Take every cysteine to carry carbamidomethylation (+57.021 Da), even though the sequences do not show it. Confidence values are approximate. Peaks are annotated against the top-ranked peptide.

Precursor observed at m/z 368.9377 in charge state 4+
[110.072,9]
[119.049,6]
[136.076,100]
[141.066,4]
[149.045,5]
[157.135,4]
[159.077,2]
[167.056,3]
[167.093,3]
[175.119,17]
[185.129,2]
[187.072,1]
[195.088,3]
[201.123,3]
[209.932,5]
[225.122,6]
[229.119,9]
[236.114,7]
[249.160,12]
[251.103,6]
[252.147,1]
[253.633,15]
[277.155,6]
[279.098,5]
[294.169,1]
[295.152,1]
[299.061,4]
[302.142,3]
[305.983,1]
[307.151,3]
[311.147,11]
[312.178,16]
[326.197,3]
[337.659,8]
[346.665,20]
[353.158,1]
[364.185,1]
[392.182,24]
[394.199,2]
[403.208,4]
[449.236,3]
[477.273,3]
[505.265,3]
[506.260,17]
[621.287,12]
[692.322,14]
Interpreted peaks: y1 = 175.119 | y2 = 312.178 | y3 = 449.236 | y3 2+ = 225.122 | y4 = 506.260 | y4 2+ = 253.633 | y5 = 621.287 | y5 2+ = 311.147 | y6 = 692.322 | y6 2+ = 346.665 | y7 2+ = 403.208 | b2 = 229.119 | b3 = 392.182 | b4 = 505.265 | y2-H2O = 294.169 | y2-NH3 = 295.152 | y5-H2O 2+ = 302.142 | y6-H2O 2+ = 337.659 | y7-H2O 2+ = 394.199 | a2 = 201.123 | a3 = 364.185 | a4 = 477.273 | IA-CO internal = 157.135 | AD-CO internal = 159.077 | GH-CO internal = 167.093 | IA internal = 185.129 | AD internal = 187.072 | GH internal = 195.088 | YL-CO internal = 249.160 | DY-CO internal = 251.103 | YL internal = 277.155 | DY internal = 279.098 | imm. H = 110.072 | imm. Y = 136.076
Assignment: LDYLYIADGHHR, 99%
Elemental formula: C67H97N19O19
Bonds covered: 10 of 11
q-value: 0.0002
Measured neutral mass: 1471.722 Da

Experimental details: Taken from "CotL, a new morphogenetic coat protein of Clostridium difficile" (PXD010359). The sample material stems from Clostridioides difficile 630. Sample conditions: strain: 630; material: spores; extract: total spore proteins, urea 8 M. The protein sample was treated with trypsin for digestion. The fragmentation method was HCD, and the measurements were made on Q Exactive HF.